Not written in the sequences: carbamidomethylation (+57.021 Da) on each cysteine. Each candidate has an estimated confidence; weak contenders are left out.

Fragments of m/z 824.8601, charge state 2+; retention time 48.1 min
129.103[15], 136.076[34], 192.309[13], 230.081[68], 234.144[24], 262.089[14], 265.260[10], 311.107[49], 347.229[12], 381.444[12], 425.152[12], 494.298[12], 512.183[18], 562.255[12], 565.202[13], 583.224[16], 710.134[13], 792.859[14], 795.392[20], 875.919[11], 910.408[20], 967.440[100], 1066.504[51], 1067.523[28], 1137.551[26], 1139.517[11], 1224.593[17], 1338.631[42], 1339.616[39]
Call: YM(+15.99)NSAVGDGEDFLSK
Confidence: 0.99
Formula: C70H105N17O27S
Intensity explained: 68%
Protein: DNA, SC005 (AO090005000169, Q2UT40)
Species: Aspergillus oryzae
Observed mass: 1647.706 Da
Residues the ladder does not order: Y1-M2, G9-D11, S14-K15
Fragment assignments: 234.14 -> y2; 347.23 -> y3; 494.30 -> y4; 795.39 -> y7; 910.41 -> y8; 967.44 -> y9; 1066.50 -> y10; 1137.55 -> y11; 1224.59 -> y12; 1338.63 -> y13; 311.11 -> b2; 425.15 -> b3; 512.18 -> b4; 583.22 -> b5; 129.10 -> y1-H2O; 565.20 -> b5-H2O; 262.09 -> M(+15.99)N internal; 136.08 -> immonium Y

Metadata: Organisms in this study: Lathyrus oleraceus and Aspergillus oryzae RIB40. Sample conditions: material: aqueous extract of colonized pea; time: 7 days; medium: whole yellow pea (solid-state fermentation). The digestion used trypsin. Tandem mass spectra were obtained on Orbitrap Exploris 480.